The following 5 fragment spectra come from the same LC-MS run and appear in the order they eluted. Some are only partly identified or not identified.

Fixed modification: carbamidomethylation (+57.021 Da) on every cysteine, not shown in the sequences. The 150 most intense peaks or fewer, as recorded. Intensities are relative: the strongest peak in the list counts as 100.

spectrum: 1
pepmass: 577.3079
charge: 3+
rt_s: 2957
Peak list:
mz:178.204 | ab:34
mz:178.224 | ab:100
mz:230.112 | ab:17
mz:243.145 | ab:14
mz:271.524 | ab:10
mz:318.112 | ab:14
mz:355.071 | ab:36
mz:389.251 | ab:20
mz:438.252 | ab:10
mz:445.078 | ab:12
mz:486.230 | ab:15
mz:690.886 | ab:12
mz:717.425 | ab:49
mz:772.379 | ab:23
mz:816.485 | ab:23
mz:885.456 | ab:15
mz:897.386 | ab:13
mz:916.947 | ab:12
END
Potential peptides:
1. TQQQVEAEVTNIK(+114.04)K 0.85
2. anything else 0.15
Fragment annotation: b2 (230.112) | y2 (389.251) | b4 (486.230) | y5 (717.425) | y6 (816.485) | b8-17 (897.386)

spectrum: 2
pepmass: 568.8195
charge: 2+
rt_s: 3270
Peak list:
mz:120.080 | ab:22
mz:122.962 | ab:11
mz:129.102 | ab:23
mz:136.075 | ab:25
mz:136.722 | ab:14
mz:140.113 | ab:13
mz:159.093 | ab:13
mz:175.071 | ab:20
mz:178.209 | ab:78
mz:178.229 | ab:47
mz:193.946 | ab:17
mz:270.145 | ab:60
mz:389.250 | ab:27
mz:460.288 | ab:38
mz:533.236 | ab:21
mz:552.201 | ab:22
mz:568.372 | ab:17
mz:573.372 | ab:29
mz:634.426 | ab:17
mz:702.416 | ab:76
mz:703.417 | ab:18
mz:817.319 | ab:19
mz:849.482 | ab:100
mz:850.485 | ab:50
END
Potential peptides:
1. SSLFELAK(+114.04)K 0.98
Fragment annotation: F immonium (120.080) | y1-18 (129.102) | b2 (175.071) | b3-18 (270.145) | y2 (389.250) | y3 (460.288) | y4 (573.372) | y5 (702.416) | y5 iso1 (703.417) | y6 (849.482) | y6 iso1 (850.485)

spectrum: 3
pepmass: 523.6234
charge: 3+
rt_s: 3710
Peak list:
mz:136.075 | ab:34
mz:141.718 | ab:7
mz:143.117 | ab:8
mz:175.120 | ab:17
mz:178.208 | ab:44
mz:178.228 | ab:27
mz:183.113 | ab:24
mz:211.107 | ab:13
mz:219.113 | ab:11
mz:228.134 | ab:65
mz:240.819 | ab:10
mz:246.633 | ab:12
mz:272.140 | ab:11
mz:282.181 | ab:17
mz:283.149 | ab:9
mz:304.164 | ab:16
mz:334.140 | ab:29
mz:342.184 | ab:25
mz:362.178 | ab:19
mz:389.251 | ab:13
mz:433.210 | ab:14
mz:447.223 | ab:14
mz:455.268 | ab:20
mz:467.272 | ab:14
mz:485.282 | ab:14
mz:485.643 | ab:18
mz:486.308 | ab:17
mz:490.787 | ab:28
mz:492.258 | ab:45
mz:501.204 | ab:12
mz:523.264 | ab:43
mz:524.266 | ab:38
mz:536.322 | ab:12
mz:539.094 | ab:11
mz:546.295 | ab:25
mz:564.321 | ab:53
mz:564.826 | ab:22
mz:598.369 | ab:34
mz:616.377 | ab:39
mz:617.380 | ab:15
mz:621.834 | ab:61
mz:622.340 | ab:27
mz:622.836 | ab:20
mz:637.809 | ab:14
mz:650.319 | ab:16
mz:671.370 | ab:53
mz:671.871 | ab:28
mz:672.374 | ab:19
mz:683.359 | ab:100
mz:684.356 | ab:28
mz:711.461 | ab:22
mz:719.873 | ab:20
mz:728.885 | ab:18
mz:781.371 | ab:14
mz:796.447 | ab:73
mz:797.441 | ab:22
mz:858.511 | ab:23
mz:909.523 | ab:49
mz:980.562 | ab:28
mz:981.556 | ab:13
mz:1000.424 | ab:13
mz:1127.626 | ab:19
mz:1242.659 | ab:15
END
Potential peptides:
1. LNVDFALIHK(+114.04)ER 0.99
Fragment annotation: y1 (175.120) | b2-17 (211.107) | internal FA (219.113) | b2 (228.134) | y2 (304.164) | internal DFA (334.140) | y4(2+) (342.184) | internal VDFA (433.210) | internal DFAL (447.223) | y6(2+) (455.268) | y7(2+) (490.787) | y3 (546.295) | y8(2+) (564.321) | y8(2+) iso1 (564.826) | y9(2+) (621.834) | y9(2+) iso1 (622.340) | y10(2+) (671.370) | y10(2+) iso1 (671.871) | y10(2+) iso2 (672.374) | y4 (683.359) | y11-17(2+) (719.873) | y5 (796.447) | y6 (909.523) | y7 (980.562) | y8 (1127.626) | y9 (1242.659)

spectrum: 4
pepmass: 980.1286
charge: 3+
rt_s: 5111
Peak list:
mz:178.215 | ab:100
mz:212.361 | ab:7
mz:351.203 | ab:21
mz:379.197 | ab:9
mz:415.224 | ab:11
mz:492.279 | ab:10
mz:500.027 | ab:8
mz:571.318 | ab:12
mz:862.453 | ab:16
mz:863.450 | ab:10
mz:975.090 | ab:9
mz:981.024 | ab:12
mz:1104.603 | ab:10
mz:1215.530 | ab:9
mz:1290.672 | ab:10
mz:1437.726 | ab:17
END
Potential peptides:
1. EPGLLASCSDDGEVAFWK(+114.04)YQRPEGL 0.60
2. anything else 0.40
Fragment annotation: b4-18 (379.197) | y4 (415.224) | b5-18 (492.279) | y5 (571.318) | y7 (862.453) | y7 iso1 (863.450) | y8 (1104.603) | y9 (1290.672) | y10 (1437.726)

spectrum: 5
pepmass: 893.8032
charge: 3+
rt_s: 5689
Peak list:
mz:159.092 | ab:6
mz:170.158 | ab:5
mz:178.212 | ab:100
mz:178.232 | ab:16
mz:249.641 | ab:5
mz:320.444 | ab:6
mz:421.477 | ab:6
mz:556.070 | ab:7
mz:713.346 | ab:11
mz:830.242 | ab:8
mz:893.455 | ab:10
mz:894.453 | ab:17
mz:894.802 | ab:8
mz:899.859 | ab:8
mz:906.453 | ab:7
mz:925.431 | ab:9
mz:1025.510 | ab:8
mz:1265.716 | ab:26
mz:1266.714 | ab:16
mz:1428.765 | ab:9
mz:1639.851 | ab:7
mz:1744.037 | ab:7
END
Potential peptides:
1. HCGNIPVFVINYPLTLKPFYMR 0.60
2. anything else 0.40
Fragment annotation: y5 (713.346) | b8 (925.431) | y10 (1265.716) | y10 iso1 (1266.714) | y11 (1428.765)

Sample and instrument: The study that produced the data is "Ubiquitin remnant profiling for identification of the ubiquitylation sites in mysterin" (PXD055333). The sample was taken from Homo sapiens. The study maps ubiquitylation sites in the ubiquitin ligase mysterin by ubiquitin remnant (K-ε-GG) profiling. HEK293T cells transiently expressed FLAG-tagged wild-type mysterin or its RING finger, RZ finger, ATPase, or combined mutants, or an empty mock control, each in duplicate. The sample: strain: HEK293T; material: cells; genotype: mysterin RING finger and RZ finger mutant (H4014N/H4509A) overexpression; extract: K-ε-GG ubiquitin remnant peptide enrichment. Protease: trypsin. Spectra were recorded on Orbitrap Fusion Lumos using HCD fragmentation.